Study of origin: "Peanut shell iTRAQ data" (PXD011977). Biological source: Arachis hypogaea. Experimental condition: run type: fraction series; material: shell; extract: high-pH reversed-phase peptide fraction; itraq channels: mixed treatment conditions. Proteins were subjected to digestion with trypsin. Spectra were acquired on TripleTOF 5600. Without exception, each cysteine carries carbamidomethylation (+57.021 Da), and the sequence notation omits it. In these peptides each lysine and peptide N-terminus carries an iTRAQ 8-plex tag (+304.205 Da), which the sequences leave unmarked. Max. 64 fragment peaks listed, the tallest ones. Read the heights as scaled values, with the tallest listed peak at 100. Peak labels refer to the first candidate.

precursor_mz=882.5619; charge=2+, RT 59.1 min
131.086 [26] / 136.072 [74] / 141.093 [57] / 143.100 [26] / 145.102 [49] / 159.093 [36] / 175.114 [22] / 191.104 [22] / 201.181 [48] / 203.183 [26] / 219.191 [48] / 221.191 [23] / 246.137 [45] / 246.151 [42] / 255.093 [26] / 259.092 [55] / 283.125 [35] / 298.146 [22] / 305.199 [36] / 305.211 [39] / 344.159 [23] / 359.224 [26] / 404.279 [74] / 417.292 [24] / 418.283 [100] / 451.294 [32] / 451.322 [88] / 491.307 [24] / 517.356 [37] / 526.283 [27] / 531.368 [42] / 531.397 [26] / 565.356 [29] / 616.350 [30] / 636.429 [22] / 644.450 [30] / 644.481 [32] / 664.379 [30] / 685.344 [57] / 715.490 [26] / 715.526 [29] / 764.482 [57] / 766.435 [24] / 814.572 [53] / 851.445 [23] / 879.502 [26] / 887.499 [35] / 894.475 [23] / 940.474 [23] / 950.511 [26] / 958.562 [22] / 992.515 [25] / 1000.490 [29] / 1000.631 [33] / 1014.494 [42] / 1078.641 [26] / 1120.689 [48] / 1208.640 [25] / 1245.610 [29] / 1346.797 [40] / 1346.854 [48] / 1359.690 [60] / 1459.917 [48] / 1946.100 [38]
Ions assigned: 451.322: y1 +K | 764.482: y4 +ALE | 879.502: y5 +D | 1346.797: y10 | 715.490: b4 | 814.572: b5 +V | 1000.631: b7 +AD | 305.211: tag ion
Top hit: ILLAVADALEK
Assignment confidence: good
PTMs: only the fixed ones; Chemical formula: C67[13C]14H142N18[15N]2O22; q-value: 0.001; Neutral mass: 1763.109 Da; Order not fixed by the main ion series: L2-A4, A8-E10